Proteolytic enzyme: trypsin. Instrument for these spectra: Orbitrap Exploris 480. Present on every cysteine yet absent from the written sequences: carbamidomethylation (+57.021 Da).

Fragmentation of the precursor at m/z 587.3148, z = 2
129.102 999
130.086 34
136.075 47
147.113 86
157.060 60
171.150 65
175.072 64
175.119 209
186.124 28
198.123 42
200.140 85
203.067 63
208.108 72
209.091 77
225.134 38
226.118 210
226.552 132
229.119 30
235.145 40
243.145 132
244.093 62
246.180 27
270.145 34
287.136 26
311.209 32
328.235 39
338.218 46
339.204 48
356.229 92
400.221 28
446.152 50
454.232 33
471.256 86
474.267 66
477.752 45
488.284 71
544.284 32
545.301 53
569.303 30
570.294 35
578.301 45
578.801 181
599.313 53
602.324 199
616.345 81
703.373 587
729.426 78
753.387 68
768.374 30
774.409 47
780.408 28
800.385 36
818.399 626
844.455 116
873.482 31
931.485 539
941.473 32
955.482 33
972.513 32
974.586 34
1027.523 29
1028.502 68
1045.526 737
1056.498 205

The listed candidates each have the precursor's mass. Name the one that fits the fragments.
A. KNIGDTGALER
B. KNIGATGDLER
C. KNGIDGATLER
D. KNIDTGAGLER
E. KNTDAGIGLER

KNIDTGAGLER, labeled D.

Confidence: confident, 99%
Peak annotations:
- 175.12: y1
- 474.27: y4
- 545.30: y5
- 602.32: y6
- 703.37: y7
- 818.40: y8
- 931.49: y9
- 1045.53: y10
- 243.15: b2
- 356.23: b3
- 471.26: b4
- 287.14: y2-17
- 400.22: y3-17
- 800.39: y8-18
- 1027.52: y10-18
- 1028.50: y10-17
- 225.13: b2-18
- 226.12: b2-17
- 338.22: b3-18
- 339.20: b3-17
- 454.23: b4-17
- 328.24: a3
- 578.80: parent-17^2
- 229.12: internal ID
Likely also present: SDQDIQNQVK/2 at m/z 587.79, with y1 147.11, b2 203.07, y2 246.18, b4 446.15, y4 488.28, y5 616.35, y6 729.43, y7 844.46, y8 972.51